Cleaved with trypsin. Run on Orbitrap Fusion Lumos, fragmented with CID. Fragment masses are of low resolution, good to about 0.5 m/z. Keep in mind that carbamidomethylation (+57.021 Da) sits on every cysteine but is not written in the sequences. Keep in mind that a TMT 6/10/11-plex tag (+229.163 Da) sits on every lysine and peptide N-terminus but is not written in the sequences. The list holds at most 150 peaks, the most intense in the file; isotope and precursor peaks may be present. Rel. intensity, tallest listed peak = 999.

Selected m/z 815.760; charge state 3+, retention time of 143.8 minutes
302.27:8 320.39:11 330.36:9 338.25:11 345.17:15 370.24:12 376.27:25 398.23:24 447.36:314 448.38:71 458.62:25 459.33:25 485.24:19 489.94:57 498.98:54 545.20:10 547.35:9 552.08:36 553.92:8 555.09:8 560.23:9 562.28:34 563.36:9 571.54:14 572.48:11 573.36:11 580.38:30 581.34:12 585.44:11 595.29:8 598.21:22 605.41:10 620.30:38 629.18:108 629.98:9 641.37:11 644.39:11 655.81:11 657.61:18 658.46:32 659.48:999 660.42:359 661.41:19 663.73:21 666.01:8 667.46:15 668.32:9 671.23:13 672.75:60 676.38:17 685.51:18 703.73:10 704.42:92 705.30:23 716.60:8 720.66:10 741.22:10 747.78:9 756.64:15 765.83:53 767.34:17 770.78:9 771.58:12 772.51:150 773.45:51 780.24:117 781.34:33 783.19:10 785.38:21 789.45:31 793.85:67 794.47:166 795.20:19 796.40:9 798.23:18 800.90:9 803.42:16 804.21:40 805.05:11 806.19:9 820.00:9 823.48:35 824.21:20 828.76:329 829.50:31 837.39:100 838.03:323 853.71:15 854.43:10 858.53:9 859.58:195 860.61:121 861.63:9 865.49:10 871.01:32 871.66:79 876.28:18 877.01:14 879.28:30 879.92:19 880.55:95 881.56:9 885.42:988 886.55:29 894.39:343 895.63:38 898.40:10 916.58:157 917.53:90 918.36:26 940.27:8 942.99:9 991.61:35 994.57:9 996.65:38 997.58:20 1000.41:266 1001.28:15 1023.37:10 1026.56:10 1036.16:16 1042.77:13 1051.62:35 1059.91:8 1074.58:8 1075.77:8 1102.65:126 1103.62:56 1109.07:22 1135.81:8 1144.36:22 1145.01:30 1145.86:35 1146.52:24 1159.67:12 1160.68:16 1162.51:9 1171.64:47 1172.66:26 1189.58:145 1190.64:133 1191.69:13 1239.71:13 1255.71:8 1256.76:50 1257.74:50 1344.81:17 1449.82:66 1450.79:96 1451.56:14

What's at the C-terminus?
K = lysine.

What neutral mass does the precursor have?
2444.258 Da, i.e. (m/z − 1.00728) × 3.

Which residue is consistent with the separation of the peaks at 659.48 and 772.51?
The separation is 113.03, consistent with leucine or isoleucine (L/I) at residue mass 113.08.

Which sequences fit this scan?
DNGGMLVWSPYHSIPDAK
Probability correct: 0.99
Lower-ranked matches: none close

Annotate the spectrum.
659.48 (y4), 885.42 (b14-18^2 or b14-17^2), 660.42 (y4 isotope), 894.39 (b14^2), 828.76 (b13-18^2), 447.36 (y2), 1000.41 (b16^2), 859.58 (y6), 916.58 (b7), 772.51 (y5), 1189.58 (b9), 1190.64 (b9 isotope), 1102.65 (b8), 860.61 (y6 isotope), 629.18 (y9^2), 837.39 (b13^2), 704.42 (b5), 917.53 (b7 isotope), 871.66 (y13^2), 448.38 (y2 isotope), 1449.82 (b11), 1103.62 (b8 isotope), 498.98 (y7^2), 773.45 (y5 isotope), 1256.76 (y9), 1171.64 (b9-18), 996.65 (y7), 789.45 (a6), 580.38 (y8^2), 459.33 (b2), 376.27 (y1), 705.30 (b5 isotope), 997.58 (y7 isotope)

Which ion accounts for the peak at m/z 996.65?
m/z 996.65 corresponds to y7, i.e. the last 7 residues (HSIPDAK), charge 1+.

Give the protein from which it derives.
REST corepressor 3 (RCOR3, Q9P2K3), residues 25 to 42.

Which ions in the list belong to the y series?
y1, y2, y4, y5, y6, y7, y8, y9 and y13.

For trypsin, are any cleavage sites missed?
Zero.